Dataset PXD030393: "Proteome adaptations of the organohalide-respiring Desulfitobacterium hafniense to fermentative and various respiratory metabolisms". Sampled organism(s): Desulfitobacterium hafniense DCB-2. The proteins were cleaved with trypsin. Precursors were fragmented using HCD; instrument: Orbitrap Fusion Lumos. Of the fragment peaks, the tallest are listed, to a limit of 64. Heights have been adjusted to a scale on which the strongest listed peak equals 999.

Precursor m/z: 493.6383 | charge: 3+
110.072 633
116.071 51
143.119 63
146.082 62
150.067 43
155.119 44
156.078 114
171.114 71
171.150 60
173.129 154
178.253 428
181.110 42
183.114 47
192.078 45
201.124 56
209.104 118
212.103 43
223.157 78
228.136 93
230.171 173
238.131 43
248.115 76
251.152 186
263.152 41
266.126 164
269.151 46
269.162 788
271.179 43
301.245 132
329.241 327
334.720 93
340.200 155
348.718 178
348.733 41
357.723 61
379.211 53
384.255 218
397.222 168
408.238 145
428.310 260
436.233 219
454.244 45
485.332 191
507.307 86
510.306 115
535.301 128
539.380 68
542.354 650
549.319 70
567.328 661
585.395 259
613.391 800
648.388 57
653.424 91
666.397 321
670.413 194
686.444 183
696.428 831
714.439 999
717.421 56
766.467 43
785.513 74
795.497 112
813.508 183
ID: [+229.1629]-VVGGATVVGLGAHL [0.99]
PTMs: a TMT 6/10/11-plex tag on the N-terminus
Molecular formula: C64[13C]4H116N17[15N]O18
Precursor error: +7.5 ppm
Cleavages seen: 12 of 13
Protein's organism: Desulfitobacterium hafniense
Interpreted peaks:
Imm-H 110.072
int GL-CO 143.119
int GL 171.114
int TV-CO 173.129
int AH-CO 181.110
int TV-H2O 183.114
int TV 201.124
int AH 209.104
int GLG 228.136
tag ion 230.171
y2-H2O 251.152
int GAH 266.126
y2 269.162
a1 301.245
b1 329.241
y3 340.200
y4-H2O 379.211
y4 397.222
b2 428.310
b3 485.332
y5 510.306
b4 542.354
y6 567.328
a5 585.395
b5 613.391
y7 666.397
a6 686.444
b6-H2O 696.428
b6 714.439
a7 785.513
b7-H2O 795.497
b7 813.508